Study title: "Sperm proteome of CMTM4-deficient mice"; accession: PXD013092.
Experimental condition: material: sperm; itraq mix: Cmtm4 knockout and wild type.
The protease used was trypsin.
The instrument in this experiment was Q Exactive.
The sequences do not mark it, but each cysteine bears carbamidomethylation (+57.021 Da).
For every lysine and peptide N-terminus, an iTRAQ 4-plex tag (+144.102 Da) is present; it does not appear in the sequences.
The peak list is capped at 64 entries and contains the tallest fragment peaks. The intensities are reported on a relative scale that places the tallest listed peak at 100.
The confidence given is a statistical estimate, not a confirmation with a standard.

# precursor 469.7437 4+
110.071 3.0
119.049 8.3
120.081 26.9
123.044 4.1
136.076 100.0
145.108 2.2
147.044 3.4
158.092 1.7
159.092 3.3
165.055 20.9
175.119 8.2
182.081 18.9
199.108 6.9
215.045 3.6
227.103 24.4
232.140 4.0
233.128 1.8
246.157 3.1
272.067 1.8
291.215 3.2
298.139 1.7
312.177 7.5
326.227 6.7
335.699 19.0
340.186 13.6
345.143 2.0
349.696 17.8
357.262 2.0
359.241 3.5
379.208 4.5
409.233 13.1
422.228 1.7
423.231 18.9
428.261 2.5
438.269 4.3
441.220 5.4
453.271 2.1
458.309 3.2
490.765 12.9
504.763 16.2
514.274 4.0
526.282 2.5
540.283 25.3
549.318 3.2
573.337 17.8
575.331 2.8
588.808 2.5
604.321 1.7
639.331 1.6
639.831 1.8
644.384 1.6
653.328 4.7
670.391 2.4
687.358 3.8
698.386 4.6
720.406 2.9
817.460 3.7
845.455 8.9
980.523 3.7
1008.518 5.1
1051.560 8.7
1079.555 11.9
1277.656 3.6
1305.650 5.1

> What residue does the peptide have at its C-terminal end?
It is tyrosine (Y).

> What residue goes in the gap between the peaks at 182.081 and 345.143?
Spacing 163.062 -> tyrosine (Y), residue mass 163.063.

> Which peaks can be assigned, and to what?
110.071 (immonium H); 120.081 (immonium F); 136.076 (immonium Y); 145.108 (tag ion); 182.081 (y1+); 199.108 (int. PE-CO); 227.103 (int. PE); 298.139 (int. APE); 340.186 (int. PEL); 345.143 (y2+); 349.696 (b4++); 423.231 (b5++); 438.269 (b2+); 453.271 (int. PELL); 504.763 (b6++); 540.283 (b7++); 588.808 (b8++); 653.328 (b9++); 670.391 (a4+); 698.386 (b4+); 817.460 (a5+); 845.455 (b5+); 980.523 (a6+); 1008.518 (b6+); 1051.560 (a7+); 1079.555 (b7+); 1277.656 (a9+); 1305.650 (b9+)

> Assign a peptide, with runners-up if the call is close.
1. RHPYFYAPELLYY, 0.99

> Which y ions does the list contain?
y1 and y2.